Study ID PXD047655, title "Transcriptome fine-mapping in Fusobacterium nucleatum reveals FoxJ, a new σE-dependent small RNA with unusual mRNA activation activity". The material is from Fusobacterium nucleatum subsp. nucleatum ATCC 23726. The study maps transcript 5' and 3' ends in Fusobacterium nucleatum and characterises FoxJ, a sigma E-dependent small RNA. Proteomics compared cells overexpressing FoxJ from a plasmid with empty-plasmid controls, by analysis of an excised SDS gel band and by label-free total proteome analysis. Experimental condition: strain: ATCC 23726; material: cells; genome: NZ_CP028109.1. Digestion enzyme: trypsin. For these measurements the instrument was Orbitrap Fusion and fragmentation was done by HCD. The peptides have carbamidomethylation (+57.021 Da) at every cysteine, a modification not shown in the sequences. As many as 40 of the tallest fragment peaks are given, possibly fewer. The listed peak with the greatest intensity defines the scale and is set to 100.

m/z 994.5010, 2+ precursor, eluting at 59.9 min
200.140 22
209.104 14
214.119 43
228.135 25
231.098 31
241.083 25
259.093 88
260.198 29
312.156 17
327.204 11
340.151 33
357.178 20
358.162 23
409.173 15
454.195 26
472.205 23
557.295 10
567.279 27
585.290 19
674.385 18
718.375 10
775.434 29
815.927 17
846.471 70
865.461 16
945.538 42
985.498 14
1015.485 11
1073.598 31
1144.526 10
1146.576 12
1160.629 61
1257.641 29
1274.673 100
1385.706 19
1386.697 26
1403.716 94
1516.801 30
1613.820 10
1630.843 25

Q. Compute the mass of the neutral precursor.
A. By the relation M = (m/z − 1.00728) × 2, M is 1986.987 Da.

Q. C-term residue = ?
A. Lysine, i.e. K.

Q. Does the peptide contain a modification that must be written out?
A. No, nothing to report.

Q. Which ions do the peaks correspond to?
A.
| m/z | ion |
|---|---|
| 260.20 | y2 |
| 674.39 | y5 |
| 775.43 | y6 |
| 846.47 | y7 |
| 945.54 | y8 |
| 1073.60 | y9 |
| 1160.63 | y10 |
| 1274.67 | y11 |
| 1403.72 | y12 |
| 1516.80 | y13 |
| 1630.84 | y14 |
| 815.93 | y14^2+ |
| 865.46 | y15^2+ |
| 259.09 | b2 |
| 358.16 | b3 |
| 472.21 | b4 |
| 585.29 | b5 |
| 1257.64 | y11-17 |
| 1385.71 | y12-18 |
| 1386.70 | y12-17 |
| 1613.82 | y14-17 |
| 241.08 | b2-18 |
| 340.15 | b3-18 |
| 454.20 | b4-18 |
| 567.28 | b5-18 |
| 231.10 | a2 |
| 557.30 | a5 |
| 985.50 | p-18^2+ |
| 200.14 | int(NL-28) |
| 214.12 | int(VN) |
| 228.14 | int(NL) |
| 327.20 | int(VNL) |
| 357.18 | int(NLE) |

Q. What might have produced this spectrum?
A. EEVNLENSQVATREELK
P(correct): 0.99
Also possible: -

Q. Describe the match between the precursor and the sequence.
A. The mass error is +0.8 ppm, as the calculated m/z is 994.5002.

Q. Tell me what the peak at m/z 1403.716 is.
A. The identity of the m/z 1403.716 peak is y12: the last 12 residues (ENSQVATREELK), charge 1+.